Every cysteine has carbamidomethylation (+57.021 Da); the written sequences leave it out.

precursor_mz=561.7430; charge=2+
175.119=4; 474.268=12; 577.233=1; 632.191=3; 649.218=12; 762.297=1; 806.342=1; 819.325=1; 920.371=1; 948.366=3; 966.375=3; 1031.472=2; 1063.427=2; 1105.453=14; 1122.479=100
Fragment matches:
* 175.119 = y1 +R
* 474.268 = y4 +LGE
* 806.342 = y7 +GCD
* 966.375 = y8 +C
* 649.218 = b5
* 762.297 = b6 +L
* 819.325 = b7 +G
* 948.366 = b8 +E
* 632.191 = b5-NH3
* 920.371 = a8
* 1122.479 = parent
Putative IDs:
1. RCGCDLGER: 0.99
Modifications: only the fixed ones | Elemental formula: C41H71N17O16S2 | Precursor mass error: +0.7 ppm | Explained intensity: 88% | Bond coverage: 6 of 8 | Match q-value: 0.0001 | Observed mass: 1121.471 Da

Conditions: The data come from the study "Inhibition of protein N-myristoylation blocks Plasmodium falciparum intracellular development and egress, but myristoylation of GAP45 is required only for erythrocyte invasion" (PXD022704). The biological material was derived from Plasmodium falciparum 3D7. The study tests how inhibiting N-myristoyltransferase with IMP-1002 during schizogony affects protein myristoylation in synchronized blood-stage Plasmodium falciparum. Parasites were metabolically labelled with the myristic acid analogue YnMyr for 11 hours (34 to 45 hours post-invasion) in the presence of IMP-1002 or DMSO. Labelled proteins were click-tagged, enriched on neutravidin and quantified label-free, with 3 biological replicates each injected 3 times. Saponin-lysed parasites; YnMyr-labelled proteins clicked to AzTB biotin, neutravidin-enriched, reduced, alkylated, on-bead trypsin digested, StageTip desalted; nanoLC C18 50 cm, Q Exactive DDA HCD, label-free quantification. The sample: strain: 3D7; material: schizont-stage parasites (saponin-lysed infected erythrocytes); treatment: vehicle (DMSO); time: 11 hours labelling, 34 to 45 hours post-invasion; medium: RPMI 1640 with Albumax II; extract: YnMyr-labelled proteins, neutravidin enriched. Cleavage enzyme: trypsin. MS used: Q Exactive.